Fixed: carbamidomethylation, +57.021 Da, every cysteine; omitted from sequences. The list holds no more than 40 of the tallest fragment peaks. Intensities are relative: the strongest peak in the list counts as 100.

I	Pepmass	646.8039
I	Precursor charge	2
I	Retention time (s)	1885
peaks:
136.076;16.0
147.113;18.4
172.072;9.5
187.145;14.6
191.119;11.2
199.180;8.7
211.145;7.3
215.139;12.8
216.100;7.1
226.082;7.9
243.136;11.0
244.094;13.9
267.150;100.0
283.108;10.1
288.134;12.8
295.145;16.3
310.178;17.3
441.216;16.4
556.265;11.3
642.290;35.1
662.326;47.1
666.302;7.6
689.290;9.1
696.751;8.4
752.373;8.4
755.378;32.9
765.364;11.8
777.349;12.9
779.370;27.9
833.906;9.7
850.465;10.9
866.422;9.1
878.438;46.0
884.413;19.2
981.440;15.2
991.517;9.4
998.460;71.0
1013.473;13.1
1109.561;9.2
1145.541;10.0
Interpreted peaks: 147.113: y1 +K, 310.178: y2 +Y, 441.216: y3 +M, 642.290: y5 +SN, 755.378: y6 +L, 884.413: y7 +E, 998.460: y8 +N, 1145.541: y9 +F, 295.145: b2 +FF, 866.422: y7-H2O, 981.440: y8-NH3, 267.150: a2, 215.139: int. EL-CO, 216.100: int. NE-CO, 226.082: int. NE-H2O, 243.136: int. EL, 244.094: int. NE, 136.076: immonium Y
Candidates, best first:
#1 FFNELSNMYK, probability 0.99
Formula: C60H85N13O17S
Calculated monoisotopic mass: 1291.5907 Da
Precursor error: +2.0 ppm
Share of listed intensity explained: 58%
Bond coverage: 8 of 9
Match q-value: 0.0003
Precursor neutral mass: 1291.593 Da

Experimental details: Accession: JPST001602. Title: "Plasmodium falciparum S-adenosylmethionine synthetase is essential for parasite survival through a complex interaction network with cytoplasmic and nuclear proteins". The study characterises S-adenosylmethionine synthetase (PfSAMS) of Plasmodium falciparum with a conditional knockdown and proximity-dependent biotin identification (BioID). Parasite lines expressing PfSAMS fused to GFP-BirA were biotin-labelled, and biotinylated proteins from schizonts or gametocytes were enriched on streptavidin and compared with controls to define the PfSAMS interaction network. Proteins were digested with trypsin. Ions fragmented via HCD.